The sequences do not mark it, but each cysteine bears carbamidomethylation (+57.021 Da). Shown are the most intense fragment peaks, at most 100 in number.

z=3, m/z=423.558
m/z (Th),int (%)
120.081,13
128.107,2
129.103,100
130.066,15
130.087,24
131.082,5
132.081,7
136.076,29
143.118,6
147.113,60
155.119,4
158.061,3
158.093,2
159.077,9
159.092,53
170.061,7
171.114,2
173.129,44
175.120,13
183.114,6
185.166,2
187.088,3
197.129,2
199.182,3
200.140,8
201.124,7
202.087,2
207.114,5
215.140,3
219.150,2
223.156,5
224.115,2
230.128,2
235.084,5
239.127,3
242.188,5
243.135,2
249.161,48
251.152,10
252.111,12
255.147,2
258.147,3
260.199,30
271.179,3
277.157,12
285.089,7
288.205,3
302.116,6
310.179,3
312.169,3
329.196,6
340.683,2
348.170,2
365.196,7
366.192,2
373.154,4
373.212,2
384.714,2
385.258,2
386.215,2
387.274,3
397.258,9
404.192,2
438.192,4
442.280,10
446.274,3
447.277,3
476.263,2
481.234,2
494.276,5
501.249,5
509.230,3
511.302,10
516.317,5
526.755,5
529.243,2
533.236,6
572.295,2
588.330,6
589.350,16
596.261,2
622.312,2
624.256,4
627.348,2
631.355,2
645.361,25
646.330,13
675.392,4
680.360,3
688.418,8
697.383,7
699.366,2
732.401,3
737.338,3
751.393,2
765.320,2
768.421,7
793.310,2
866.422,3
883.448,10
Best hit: AKWDAWNHLK (secure, 99%)
PTMs: none; Molecular formula: C60H85N17O14; Share of listed intensity explained: 44%; Backbone bonds with an ion: 8 of 9; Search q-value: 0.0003
Fragment annotation: 129.10: y1-H2O; 147.11: y1; 159.09: imm W; 260.20: y2; 130.09: y1-NH3; 511.30: y4; 883.45: y7; 397.26: y3; 200.14: b2; 697.38: y5; 768.42: y6; 365.20: int NHL; 183.11: b2-NH3; 526.76: y8-NH3++; 494.28: y4-NH3; 242.19: y2-H2O; 501.25: b4; 438.19: int WNH; 373.15: int WDA; 866.42: y7-NH3; 509.23: int AWNH; 680.36: y5-NH3; 340.68: y5-NH3++; 751.39: y6-NH3; 384.71: y6++

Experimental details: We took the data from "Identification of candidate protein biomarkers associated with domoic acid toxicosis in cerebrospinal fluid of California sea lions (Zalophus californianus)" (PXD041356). Origin (species): Zalophus californianus. Recorded for this sample: material: cerebrospinal fluid; setting: stranded animals in rehabilitation, collected post-mortem. The proteins underwent trypsin digestion. Instrument for these spectra: Orbitrap Fusion Lumos.